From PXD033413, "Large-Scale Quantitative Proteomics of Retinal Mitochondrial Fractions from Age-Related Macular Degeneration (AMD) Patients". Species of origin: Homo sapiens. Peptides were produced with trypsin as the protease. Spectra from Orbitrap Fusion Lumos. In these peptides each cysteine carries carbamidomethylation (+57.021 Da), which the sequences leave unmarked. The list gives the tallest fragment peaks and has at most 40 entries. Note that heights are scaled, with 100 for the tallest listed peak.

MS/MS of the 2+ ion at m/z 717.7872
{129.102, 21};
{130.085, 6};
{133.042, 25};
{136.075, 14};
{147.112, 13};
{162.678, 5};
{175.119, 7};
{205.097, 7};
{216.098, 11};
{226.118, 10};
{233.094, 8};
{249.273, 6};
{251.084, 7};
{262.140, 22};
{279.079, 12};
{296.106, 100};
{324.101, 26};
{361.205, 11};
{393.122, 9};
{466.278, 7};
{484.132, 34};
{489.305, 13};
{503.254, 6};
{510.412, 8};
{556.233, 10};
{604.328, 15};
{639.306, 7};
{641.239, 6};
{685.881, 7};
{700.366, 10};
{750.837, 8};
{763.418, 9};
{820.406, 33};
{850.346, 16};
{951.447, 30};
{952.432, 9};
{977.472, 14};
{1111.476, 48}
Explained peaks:
mz,ion
147.112,y1
262.140,y2
361.205,y3
489.305,y4
604.328,y5
820.406,y7
951.447,y8
1111.476,y9
324.101,b2
484.132,b3
129.102,y1-H2O
130.085,y1-NH3
133.042,a1
296.106,a2
233.094,int. MT
136.075,imm. Y
Best match: CYCMTDDKVDK (99%)
Mods: only the fixed ones | Elemental formula: C57H91N15O22S3 | Mass error: -1.9 ppm | Bonds covered: 8 of 10 | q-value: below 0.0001 | From protein: Ankyrin-1 (ANK1, P16157) | Residues: 1258-1268 | Order not shown by the fragments: C1-Y2, T5-D6